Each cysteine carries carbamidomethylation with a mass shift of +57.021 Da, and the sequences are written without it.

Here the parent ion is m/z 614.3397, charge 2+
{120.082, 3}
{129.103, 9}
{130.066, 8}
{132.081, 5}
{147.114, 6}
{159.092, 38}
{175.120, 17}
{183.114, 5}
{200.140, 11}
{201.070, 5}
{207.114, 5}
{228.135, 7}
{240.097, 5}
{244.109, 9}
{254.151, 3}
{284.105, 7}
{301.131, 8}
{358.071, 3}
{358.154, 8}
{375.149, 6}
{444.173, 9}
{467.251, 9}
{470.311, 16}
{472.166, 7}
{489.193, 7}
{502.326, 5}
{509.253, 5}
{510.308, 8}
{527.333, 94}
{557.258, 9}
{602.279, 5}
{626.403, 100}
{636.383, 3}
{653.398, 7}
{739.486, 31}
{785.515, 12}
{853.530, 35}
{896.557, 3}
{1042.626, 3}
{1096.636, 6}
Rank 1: MGWNLVGPVVR (prob. 0.99)
Elemental formula: C56H90N16O13S | Monoisotopic mass: 1226.6594 Da | Matched intensity: 77% | Protein: Glomulin (GLMN, Q92990) | Residues: 61-71 | Taxon: Homo sapiens
Peak assignments:
175.120: y1
470.311: y4
527.333: y5
626.403: y6
739.486: y7
853.530: y8
1096.636: y10
375.149: b3
489.193: b4
602.279: b5
510.308: y5-NH3
472.166: b4-NH3
200.140: internal-NL-CO
228.135: internal-NL
244.109: internal-GW
254.151: internal-VGP
301.131: internal-WN
358.154: internal-GWN
159.092: Imm-W

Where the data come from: Species: Homo sapiens. Fragmentation method: HCD.